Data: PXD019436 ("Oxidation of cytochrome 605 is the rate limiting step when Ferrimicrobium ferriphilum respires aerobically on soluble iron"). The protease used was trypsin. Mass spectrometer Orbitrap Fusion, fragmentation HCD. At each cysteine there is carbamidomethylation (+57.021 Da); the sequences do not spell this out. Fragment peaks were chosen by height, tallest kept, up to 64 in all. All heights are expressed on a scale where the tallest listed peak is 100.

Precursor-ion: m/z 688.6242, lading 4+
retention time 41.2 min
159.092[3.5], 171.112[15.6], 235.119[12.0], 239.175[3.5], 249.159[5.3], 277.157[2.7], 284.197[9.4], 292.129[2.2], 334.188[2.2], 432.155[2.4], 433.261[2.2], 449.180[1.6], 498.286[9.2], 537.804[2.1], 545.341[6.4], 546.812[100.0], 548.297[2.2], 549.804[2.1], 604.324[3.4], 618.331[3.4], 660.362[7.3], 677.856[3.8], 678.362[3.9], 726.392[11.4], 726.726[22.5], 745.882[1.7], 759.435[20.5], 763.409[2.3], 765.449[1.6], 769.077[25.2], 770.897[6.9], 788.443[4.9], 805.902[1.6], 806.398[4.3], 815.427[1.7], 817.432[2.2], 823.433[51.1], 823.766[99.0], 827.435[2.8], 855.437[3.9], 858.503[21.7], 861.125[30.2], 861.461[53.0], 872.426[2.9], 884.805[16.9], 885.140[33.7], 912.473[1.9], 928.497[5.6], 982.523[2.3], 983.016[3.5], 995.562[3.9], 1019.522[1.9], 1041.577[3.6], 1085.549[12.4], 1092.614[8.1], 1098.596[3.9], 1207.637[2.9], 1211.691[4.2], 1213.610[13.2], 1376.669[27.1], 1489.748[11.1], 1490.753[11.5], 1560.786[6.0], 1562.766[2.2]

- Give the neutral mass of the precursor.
  Mass (neutral) 2750.468 Da, computed as (m/z − 1.00728) × 4.

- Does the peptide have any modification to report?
  Yes, the peptide has deamidation on N15.

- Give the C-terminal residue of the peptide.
  The residue is arginine (R).

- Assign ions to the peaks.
  m/z 159.092: imm(W)
m/z 171.112: b2
m/z 235.119: internal PH
m/z 249.159: internal IY-CO
m/z 277.157: internal IY
m/z 284.197: b3
m/z 292.129: internal YQ
m/z 334.188: internal PHV
m/z 449.180: internal WFN[Deamidated]
m/z 498.286: y9++
m/z 537.804: y10-H2O++
m/z 545.341: y5
m/z 546.812: y10++
m/z 549.804: b11++
m/z 604.324: y11++
m/z 660.362: y6
m/z 677.856: y12++
m/z 678.362: y12++ 13C
m/z 726.392: y20+++
m/z 726.726: y20+++ 13C
m/z 759.435: y7
m/z 769.077: y21+++
m/z 770.897: y13++
m/z 788.443: b7
m/z 823.433: y22+++
m/z 823.766: y22+++ 13C
m/z 827.435: y14++
m/z 858.503: y8
m/z 861.125: y23+++
m/z 861.461: y23+++ 13C
m/z 884.805: y24+++
m/z 885.140: y24+++ 13C
m/z 982.523: y18++
m/z 995.562: y9
m/z 1092.614: y10
m/z 1098.596: b11
m/z 1207.637: y11
m/z 1211.691: b12

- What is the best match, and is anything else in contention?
  VAIYQGRPGGVLWFN[Deamidated]PHVVDLTGVR
Probability correct: 99%

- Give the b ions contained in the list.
  b2, b3, b7, b11 and b12.

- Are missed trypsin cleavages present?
  No missed cleavages.

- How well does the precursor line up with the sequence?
  Calculated m/z 688.6237 implies an error of +0.7 ppm.